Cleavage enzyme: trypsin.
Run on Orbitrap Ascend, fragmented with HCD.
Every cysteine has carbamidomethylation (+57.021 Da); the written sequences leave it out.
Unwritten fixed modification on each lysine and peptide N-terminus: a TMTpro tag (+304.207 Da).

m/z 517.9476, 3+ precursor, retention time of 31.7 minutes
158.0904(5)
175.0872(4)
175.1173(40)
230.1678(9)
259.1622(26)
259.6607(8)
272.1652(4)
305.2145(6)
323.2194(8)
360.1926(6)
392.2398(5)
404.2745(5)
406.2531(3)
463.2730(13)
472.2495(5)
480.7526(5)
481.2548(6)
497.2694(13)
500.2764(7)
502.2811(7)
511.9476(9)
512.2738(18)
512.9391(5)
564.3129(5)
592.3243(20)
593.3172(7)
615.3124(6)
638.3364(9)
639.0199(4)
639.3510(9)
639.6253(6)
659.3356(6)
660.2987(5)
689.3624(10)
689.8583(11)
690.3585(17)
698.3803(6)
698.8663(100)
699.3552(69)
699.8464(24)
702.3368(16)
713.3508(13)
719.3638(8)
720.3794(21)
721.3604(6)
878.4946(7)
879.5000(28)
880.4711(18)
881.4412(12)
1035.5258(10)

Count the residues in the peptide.
It contains 11 residues.

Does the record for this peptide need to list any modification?
No modification to report.

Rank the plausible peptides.
SAEQISDSVRR
Reliability: 99%

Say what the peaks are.
158.0904	y1-NH3+
175.1173	y1+
259.1622	y4++
305.2145	whole tag
360.1926	y6++
392.2398	b1+
463.2730	b2+
472.2495	y8-NH3++
480.7526	y8++
481.2548	y8++ 13C
511.9476	precursor-H2O+++
512.2738	precursor-NH3+++
592.3243	b3+
615.3124	y5-NH3+
689.3624	b10++
689.8583	b10++ 13C
690.3585	b10++ 13C2
702.3368	y6-NH3+
719.3638	y6+
720.3794	b4+
1035.5258	b7+

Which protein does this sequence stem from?
Protein SCO2 homolog, mitochondrial (SCO2, O43819, Homo sapiens), residues 246 to 256.

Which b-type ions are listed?
b1, b2, b3, b4, b7 and b10.

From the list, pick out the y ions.
y1, y4, y6 and y8.